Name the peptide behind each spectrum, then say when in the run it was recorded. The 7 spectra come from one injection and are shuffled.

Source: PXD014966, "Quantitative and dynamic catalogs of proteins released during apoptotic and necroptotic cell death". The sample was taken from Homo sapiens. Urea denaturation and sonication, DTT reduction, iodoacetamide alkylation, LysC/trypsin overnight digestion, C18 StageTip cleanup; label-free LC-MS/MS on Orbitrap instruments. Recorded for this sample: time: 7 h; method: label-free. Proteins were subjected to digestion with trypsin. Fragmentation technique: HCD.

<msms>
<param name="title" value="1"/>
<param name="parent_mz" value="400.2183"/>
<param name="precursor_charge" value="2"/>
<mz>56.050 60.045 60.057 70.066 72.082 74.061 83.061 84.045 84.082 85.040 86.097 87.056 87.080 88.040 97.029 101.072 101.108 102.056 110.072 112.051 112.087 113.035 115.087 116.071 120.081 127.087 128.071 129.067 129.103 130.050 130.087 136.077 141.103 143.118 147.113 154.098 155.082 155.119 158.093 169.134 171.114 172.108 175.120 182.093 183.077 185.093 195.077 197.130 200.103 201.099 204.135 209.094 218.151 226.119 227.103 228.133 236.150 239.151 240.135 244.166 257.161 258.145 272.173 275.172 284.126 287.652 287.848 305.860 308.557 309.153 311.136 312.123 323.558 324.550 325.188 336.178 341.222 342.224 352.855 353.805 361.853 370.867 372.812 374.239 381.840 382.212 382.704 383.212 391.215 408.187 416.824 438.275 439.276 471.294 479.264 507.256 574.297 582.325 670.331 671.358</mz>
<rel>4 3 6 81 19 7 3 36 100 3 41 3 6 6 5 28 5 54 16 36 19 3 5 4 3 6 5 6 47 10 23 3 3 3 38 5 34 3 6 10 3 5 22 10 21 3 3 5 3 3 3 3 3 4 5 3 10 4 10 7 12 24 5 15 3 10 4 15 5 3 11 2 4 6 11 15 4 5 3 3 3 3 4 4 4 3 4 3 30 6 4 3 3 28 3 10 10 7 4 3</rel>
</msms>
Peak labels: {"70.066": "immonium P", "72.082": "immonium V", "84.045": "immonium E-18", "84.082": "immonium K-17", "101.072": "a1", "101.108": "immonium K", "102.056": "immonium E", "129.103": "y1-18", "130.087": "y1-17", "147.113": "y1", "172.108": "a2", "182.093": "b2-18", "183.077": "b2-17", "200.103": "b2", "236.150": "y4^2+", "257.161": "y2-18", "258.145": "y2-17", "275.172": "y2", "311.136": "b3-18", "312.123": "b3-17", "325.188": "internal PVQ", "374.239": "y3", "391.215": "p-18^2+", "408.187": "b4-18", "471.294": "y4", "507.256": "b5-18", "582.325": "y5-18"}
Candidate: QAEPVQK (almost certain)
RT (min): 10.6

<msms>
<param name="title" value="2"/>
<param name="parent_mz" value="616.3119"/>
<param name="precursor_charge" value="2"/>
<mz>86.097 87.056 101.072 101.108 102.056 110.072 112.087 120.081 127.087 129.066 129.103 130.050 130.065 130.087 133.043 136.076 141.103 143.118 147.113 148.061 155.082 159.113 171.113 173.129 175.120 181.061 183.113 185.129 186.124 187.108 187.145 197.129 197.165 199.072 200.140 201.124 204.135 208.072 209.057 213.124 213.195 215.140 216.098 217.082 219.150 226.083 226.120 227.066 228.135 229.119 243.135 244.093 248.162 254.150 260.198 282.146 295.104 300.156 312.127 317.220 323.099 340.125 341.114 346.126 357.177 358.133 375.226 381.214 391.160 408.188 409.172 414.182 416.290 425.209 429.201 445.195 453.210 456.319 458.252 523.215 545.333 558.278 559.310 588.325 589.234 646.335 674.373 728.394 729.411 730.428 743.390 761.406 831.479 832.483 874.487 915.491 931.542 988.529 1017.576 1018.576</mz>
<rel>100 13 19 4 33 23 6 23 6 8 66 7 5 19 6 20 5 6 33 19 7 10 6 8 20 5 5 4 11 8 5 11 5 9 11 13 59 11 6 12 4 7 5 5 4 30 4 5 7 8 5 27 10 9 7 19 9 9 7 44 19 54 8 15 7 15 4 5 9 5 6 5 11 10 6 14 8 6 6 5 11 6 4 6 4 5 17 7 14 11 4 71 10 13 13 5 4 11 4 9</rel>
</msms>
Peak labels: {"86.097": "immonium L/I", "87.056": "immonium N", "101.108": "immonium K", "102.056": "a1", "129.103": "y1-18", "130.087": "y1-17", "143.118": "internal LG-28", "147.113": "y1", "171.113": "internal LG", "173.129": "internal LS-28", "183.113": "internal LS-18", "186.124": "y2-18", "187.108": "y2-17", "199.072": "internal SE-18", "200.140": "internal NL-28", "201.124": "internal LS", "204.135": "y2", "216.098": "a2", "217.082": "internal SE", "226.083": "b2-18", "227.066": "b2-17", "228.135": "internal NL", "229.119": "internal EV", "244.093": "b2", "317.220": "y3", "340.125": "b3-18", "341.114": "b3-17", "346.126": "internal SEE", "358.133": "b3", "416.290": "y4", "445.195": "internal SEEV", "453.210": "b4-18", "545.333": "y5", "674.373": "y6", "743.390": "y7-18", "761.406": "y7", "874.487": "y8", "988.529": "y9"}
Candidate: ENNLSEEVLGK (almost certain)
RT (min): 51.8

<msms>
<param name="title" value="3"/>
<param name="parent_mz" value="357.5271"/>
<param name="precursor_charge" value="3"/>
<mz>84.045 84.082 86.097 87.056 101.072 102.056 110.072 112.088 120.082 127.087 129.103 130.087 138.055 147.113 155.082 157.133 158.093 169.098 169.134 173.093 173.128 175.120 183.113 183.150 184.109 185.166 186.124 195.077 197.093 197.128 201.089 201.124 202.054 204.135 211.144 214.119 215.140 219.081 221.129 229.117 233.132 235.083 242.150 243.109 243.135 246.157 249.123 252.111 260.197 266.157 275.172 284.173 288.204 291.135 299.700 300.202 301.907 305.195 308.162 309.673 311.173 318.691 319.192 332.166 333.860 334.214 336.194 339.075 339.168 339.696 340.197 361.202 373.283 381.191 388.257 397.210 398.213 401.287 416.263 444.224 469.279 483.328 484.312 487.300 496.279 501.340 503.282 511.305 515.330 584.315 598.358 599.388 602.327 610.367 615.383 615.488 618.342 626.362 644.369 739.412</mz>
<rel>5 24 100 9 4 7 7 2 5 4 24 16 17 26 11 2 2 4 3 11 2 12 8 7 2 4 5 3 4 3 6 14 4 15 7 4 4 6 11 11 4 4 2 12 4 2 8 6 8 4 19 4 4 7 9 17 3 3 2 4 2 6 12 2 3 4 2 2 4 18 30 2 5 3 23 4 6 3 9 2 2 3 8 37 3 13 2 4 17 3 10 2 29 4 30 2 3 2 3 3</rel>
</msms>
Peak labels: {"84.045": "immonium E-18", "84.082": "immonium K-17", "86.097": "immonium L/I", "87.056": "immonium N", "102.056": "immonium E", "110.072": "immonium H", "129.103": "y1-18", "130.087": "y1-17", "147.113": "y1", "155.082": "b2-64", "219.081": "b2", "284.173": "y2", "332.166": "b3", "336.194": "p-64^3+", "361.202": "y6-18^2+", "381.191": "y3-17", "397.210": "b4-64", "398.213": "y3", "496.279": "b5-64", "511.305": "y4", "610.367": "y5", "739.412": "y6"}
Candidate: AM[Oxidation]IEVINHK (almost certain)
RT (min): 30.0

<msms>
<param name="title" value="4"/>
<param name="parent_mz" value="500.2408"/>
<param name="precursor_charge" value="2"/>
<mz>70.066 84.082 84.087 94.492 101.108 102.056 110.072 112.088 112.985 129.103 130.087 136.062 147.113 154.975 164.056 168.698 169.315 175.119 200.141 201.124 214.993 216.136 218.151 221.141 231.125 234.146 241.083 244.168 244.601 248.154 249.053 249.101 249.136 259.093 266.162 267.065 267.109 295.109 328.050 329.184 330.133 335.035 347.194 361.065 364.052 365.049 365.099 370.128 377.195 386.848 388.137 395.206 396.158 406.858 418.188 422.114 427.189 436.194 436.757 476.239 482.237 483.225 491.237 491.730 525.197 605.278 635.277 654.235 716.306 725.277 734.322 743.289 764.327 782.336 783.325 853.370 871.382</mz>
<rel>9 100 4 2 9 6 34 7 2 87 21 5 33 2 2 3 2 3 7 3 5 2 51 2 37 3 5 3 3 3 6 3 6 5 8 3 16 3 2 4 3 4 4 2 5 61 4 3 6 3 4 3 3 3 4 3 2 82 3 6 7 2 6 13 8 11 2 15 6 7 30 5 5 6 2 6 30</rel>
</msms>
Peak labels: {"84.082": "immonium K-17", "101.108": "a1", "102.056": "immonium E", "110.072": "immonium H", "129.103": "y1-18", "130.087": "y1-17", "147.113": "y1", "200.141": "y2-18", "201.124": "y2-17", "218.151": "y2", "241.083": "internal EE-18", "248.154": "b2-18", "249.101": "internal HE-18", "249.136": "b2-17", "259.093": "internal EE", "266.162": "b2", "267.109": "internal HE", "329.184": "y3-18", "330.133": "internal EEA", "347.194": "y3", "370.128": "internal EEE-18", "377.195": "b3-18", "388.137": "internal EEE", "395.206": "b3", "418.188": "b7-18^2+", "427.189": "b7^2+", "436.194": "y7^2+", "476.239": "y4", "491.237": "p-18^2+", "491.730": "p-17^2+", "525.197": "internal HEEE", "605.278": "y5", "635.277": "b5-18", "716.306": "y6-18", "734.322": "y6", "764.327": "b6-18", "782.336": "b6", "853.370": "b7", "871.382": "y7"}
Candidate: KHEEEEAK (almost certain)
RT (min): 0.9

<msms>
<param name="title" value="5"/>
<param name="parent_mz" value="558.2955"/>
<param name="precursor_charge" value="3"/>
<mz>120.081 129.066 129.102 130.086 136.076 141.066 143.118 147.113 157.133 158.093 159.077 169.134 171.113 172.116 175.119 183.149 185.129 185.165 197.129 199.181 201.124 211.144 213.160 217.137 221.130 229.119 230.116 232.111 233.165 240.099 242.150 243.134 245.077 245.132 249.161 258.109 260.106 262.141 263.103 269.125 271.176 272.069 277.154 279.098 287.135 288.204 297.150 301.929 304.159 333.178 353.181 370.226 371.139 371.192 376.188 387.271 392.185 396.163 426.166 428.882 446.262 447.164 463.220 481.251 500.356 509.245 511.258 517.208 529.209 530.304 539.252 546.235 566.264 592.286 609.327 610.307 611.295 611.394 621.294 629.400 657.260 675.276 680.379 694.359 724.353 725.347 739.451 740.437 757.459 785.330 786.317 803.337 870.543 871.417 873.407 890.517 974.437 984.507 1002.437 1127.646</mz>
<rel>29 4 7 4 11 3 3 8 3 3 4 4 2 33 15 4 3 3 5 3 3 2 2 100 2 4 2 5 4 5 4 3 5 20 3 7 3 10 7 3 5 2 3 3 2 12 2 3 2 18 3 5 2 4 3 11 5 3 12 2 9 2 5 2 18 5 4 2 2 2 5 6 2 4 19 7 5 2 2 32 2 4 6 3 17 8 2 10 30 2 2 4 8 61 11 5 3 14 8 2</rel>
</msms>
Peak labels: {"141.066": "b2-18", "158.093": "y1-17", "159.077": "b2", "175.119": "y1", "269.125": "b3-18", "271.176": "y2-17", "287.135": "b3", "288.204": "y2", "353.181": "internal EQI-18", "370.226": "y6-18^2+", "371.192": "internal EQI", "387.271": "y3", "447.164": "b4", "500.356": "y4", "517.208": "internal QC[Carbamidomethyl]VE", "529.209": "b5-17", "546.235": "b5", "611.394": "y5-18", "629.400": "y5", "657.260": "b6-18", "675.276": "b6", "739.451": "y6-18", "740.437": "y6-17", "757.459": "y6", "785.330": "b7-18", "786.317": "b7-17", "803.337": "b7", "870.543": "y7", "1127.646": "y9"}
Candidate: GTQC[Carbamidomethyl]VEQIQELVLR (almost certain)
Probably mixed in: MLFDYLADK (2+), giving y1 147.113, b2 245.132, y2 262.141, y3 333.178, y4 446.262, y5 609.327, y6 724.353, y7 871.417, y8 984.507
RT (min): 83.2

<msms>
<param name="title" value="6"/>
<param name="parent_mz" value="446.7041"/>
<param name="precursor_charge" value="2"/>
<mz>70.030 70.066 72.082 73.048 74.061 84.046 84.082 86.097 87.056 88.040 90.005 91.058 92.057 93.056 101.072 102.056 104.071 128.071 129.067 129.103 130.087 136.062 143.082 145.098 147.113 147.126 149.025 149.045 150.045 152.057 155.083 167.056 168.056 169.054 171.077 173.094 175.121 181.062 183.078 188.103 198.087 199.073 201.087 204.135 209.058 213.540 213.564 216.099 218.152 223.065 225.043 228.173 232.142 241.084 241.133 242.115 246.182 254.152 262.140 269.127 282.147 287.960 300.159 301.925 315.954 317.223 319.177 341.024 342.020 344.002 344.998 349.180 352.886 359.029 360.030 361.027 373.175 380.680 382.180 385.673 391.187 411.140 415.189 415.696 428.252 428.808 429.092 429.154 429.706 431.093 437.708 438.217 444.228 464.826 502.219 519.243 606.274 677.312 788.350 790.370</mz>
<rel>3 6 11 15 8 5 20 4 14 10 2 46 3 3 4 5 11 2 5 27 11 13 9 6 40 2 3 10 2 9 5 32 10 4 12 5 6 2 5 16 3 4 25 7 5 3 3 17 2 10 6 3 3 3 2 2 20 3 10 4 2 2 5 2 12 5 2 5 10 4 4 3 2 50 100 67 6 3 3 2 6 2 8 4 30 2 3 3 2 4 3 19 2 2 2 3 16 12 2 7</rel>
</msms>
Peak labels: {"74.061": "immonium T", "84.046": "immonium E-18", "84.082": "immonium K-17", "87.056": "a1", "88.040": "immonium D", "101.072": "immonium Q", "102.056": "immonium E", "129.103": "y1-18", "130.087": "y1-17", "147.113": "y1", "188.103": "a2", "198.087": "b2-18", "199.073": "b2-17", "216.099": "b2", "262.140": "y2", "269.127": "b3-18", "373.175": "y3-18", "380.680": "y7-18^2+", "391.187": "y3", "519.243": "y4", "606.274": "y5", "677.312": "y6"}
Candidate: NTASQEDK (almost certain)
RT (min): 2.6

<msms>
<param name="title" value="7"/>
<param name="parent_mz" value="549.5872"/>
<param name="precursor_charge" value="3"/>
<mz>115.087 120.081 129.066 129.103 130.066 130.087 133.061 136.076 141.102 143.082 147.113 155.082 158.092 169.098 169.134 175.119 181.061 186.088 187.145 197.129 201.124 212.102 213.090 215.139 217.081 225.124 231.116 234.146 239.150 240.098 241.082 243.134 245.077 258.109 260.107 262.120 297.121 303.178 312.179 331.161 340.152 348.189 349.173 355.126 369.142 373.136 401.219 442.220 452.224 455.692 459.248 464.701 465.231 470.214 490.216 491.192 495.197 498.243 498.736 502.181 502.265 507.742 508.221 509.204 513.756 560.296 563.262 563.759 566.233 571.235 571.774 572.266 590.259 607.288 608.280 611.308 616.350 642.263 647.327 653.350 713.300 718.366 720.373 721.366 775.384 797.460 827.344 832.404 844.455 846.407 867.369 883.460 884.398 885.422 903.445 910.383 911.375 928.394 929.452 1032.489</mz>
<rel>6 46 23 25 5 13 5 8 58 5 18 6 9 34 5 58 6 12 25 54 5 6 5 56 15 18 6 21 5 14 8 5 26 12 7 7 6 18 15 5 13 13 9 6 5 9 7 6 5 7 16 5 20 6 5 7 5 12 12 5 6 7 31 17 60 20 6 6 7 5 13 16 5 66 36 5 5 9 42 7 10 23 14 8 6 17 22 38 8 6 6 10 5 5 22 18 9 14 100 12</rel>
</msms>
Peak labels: {"120.081": "immonium F", "158.092": "y1-17", "175.119": "y1", "215.139": "a2", "225.124": "b2-18", "243.134": "b2", "312.179": "y2", "340.152": "b3-18", "355.126": "internal DEQ-18", "373.136": "internal DEQ", "442.220": "y3-17", "452.224": "y8^2+", "459.248": "y3", "502.181": "internal DEQE", "507.742": "y9-18^2+", "560.296": "y4", "571.774": "y10-18^2+", "572.266": "y10-17^2+", "647.327": "y5", "718.366": "y6", "832.404": "y7", "903.445": "y8", "911.375": "b8-18", "1032.489": "y9"}
Candidate: EIDEQEANASTFHR (almost certain)
RT (min): 33.6